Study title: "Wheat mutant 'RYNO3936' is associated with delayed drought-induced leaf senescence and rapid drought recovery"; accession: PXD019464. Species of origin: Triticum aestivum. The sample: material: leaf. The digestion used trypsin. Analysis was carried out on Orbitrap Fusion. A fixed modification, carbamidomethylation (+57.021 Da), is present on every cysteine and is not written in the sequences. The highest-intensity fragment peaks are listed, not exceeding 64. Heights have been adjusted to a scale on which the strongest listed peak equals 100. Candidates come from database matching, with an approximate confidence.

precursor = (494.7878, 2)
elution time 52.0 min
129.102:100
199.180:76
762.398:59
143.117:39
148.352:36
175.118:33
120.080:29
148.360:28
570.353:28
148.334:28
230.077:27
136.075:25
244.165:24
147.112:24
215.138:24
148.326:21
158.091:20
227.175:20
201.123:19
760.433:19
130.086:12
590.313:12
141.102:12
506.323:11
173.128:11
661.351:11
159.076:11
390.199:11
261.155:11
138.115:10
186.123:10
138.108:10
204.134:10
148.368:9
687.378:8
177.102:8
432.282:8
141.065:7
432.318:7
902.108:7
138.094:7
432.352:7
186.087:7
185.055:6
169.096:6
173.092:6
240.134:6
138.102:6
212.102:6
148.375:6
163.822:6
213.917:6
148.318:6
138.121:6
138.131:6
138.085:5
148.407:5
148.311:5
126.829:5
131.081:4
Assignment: LITATVADGK (99%)
Mods: none
Chemical formula: C43H77N11O15
Calculated mass: 987.5601 Da
Explained intensity: 35%
Backbone bonds with an ion: 6 of 9
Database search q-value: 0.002
Precursor neutral mass: 987.561 Da
Termini: one end was not made by the enzyme
Residues whose order the peaks leave open: T5-V6, A7-D8
Peaks accounted for: 129.102 (y1-H2O), 130.086 (y1-NH3), 147.112 (y1), 186.123 (y2-H2O), 199.180 (a2), 204.134 (y2), 227.175 (b2), 390.199 (y4), 590.313 (y6), 661.351 (y7), 762.398 (y8)